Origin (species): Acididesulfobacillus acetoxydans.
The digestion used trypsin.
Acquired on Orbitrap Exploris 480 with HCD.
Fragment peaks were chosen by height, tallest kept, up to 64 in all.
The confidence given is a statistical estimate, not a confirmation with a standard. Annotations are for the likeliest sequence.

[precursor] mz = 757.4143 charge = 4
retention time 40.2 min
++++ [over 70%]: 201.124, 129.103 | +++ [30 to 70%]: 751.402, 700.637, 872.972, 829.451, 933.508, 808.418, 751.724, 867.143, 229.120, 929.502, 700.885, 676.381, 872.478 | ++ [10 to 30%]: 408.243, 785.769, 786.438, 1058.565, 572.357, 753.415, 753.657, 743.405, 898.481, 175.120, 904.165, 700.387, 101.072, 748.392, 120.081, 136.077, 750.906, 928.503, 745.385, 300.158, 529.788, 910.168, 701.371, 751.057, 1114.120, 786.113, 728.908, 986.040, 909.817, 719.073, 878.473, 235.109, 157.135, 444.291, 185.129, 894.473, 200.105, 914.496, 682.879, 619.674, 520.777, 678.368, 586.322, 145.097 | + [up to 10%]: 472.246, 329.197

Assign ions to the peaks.
175.120 y1 +R; 444.291 y4 +GVI; 572.357 y5 +Q; 408.243 y7^2 +DK; 1058.565 y9 +QD; 529.788 y9^2; 586.322 y10^2 +I; 701.371 y12^2 +ET; 750.906 y13^2 +V; 808.418 y14^2 +D; 872.478 y15^2 +K; 619.674 y16^3 +I; 676.381 y18^3 +GL; 1114.120 y20^2 +AE; 785.769 y21^3 +K; 829.451 y22^3 +M; 867.143 y23^3 +L; 909.817 y24^3 +Q; 933.508 y25^3 +A; 700.387 y25^4; 229.120 b2 +DI; 300.158 b3 +A; 928.503 b17^2; 520.777 y9-H2O^2; 201.124 a2; 157.135 IA-CO internal; 185.129 IA internal; 200.105 AQ internal; 472.246 KDVE internal; 101.072 imm Q; 700.637 y25^4 13C; 700.885 y25^4 13C2; 872.972 y15^2 13C

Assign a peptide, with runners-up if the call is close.
1. DIAQLMKAEGLIKDVETIQDDKQGVIR | 99%